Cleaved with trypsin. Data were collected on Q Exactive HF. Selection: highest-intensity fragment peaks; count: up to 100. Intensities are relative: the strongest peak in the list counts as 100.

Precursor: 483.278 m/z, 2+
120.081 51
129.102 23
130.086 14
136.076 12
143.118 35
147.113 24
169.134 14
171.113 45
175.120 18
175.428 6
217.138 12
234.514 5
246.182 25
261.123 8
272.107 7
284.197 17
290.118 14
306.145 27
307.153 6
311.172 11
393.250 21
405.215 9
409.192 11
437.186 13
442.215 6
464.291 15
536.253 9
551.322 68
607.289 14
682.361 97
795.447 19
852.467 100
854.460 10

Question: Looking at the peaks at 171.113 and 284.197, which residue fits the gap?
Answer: The distance between the peaks is 113.084, which fits the residue mass of leucine or isoleucine (L/I), 113.084.

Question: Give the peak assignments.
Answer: y1 +K 147.113 | y2 +V 246.182 | y3 +F 393.250 | y4 +A 464.291 | y5 +S 551.322 | y6 +M 682.361 | y7 +L 795.447 | y8 +G 852.467 | b2 +LG 171.113 | b3 +L 284.197 | y1-H2O 129.102 | y1-NH3 130.086 | a2 143.118 | int. MSA-H2O 272.107 | int. MSA 290.118 | int. SAF 306.145 | int. SAFV 405.215 | int. MSAF 437.186 | imm F 120.081

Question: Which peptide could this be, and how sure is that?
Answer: {"LGLMSAFVK": "99%"}

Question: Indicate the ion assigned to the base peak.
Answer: The ion y8 gives the peak at m/z 852.467; it corresponds to the last 8 residues (GLMSAFVK), charge 1+.

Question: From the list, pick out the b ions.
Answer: b2 and b3.